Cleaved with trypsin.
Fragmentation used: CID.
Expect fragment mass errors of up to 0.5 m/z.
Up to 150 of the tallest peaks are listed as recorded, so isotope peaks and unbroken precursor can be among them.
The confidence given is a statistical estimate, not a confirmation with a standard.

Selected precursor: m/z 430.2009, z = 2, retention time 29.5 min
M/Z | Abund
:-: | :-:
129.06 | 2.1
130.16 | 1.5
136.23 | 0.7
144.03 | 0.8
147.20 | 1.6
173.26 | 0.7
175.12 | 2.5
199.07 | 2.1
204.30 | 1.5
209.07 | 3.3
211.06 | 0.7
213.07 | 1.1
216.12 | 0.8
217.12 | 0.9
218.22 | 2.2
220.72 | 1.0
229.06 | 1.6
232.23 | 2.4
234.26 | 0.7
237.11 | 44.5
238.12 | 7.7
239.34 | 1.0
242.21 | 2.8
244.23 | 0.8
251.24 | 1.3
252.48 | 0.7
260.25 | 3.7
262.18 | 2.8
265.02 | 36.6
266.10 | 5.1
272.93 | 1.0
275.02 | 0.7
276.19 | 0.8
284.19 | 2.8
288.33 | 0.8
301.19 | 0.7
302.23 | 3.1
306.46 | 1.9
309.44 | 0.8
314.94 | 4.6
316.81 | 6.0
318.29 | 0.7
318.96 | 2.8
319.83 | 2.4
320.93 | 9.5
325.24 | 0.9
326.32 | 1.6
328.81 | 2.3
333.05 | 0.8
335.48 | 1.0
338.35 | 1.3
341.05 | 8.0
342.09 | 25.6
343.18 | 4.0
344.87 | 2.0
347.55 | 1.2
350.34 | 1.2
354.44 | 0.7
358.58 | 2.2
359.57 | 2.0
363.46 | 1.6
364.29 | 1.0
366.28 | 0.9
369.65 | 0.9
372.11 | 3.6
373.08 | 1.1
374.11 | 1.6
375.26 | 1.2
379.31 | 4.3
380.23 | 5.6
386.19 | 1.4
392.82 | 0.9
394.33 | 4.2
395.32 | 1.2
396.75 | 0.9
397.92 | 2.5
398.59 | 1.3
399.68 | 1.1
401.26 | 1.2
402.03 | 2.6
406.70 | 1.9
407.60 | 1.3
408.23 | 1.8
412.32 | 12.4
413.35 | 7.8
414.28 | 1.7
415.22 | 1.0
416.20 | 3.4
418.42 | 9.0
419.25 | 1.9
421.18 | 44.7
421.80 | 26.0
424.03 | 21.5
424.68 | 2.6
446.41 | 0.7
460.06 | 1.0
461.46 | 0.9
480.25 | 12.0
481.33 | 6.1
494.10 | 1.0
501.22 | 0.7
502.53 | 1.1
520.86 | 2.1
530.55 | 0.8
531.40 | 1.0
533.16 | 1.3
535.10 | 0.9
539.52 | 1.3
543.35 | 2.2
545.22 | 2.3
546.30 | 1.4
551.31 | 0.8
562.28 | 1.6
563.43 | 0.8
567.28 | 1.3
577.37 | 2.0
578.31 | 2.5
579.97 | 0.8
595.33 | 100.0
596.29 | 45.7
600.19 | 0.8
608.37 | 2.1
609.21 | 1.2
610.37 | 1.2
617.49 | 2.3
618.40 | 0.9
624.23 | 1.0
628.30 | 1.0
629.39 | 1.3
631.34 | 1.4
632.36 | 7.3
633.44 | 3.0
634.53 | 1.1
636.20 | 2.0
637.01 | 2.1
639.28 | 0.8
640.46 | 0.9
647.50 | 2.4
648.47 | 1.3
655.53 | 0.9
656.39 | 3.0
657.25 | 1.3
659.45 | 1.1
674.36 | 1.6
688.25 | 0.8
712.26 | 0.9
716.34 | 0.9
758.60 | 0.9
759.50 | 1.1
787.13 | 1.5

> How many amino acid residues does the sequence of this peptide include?
Peptide length = 7 residues.

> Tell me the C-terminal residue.
Arginine (R).

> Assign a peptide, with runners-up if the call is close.
* TYDTFGR [90%]

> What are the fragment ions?
595.33 -> y5; 596.29 -> y5 M+1; 421.18 -> precursor-H2O++; 237.11 -> a2; 265.02 -> b2; 480.25 -> y4; 380.23 -> b3; 379.31 -> y3; 175.12 -> y1; 578.31 -> y5-NH3; 232.23 -> y2; 577.37 -> y5-H2O

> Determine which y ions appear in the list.
y1, y2, y3, y4 and y5.

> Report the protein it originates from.
Putative peptidoglycan binding domain-containing protein (SAMN02745229_00918, A0A1M5W6M1, Butyrivibrio fibrisolvens), residues 266 to 272.

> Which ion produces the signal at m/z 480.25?
m/z 480.25 represents y4, namely the last 4 residues (TFGR), charge 1+.

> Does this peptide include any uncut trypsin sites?
There are none.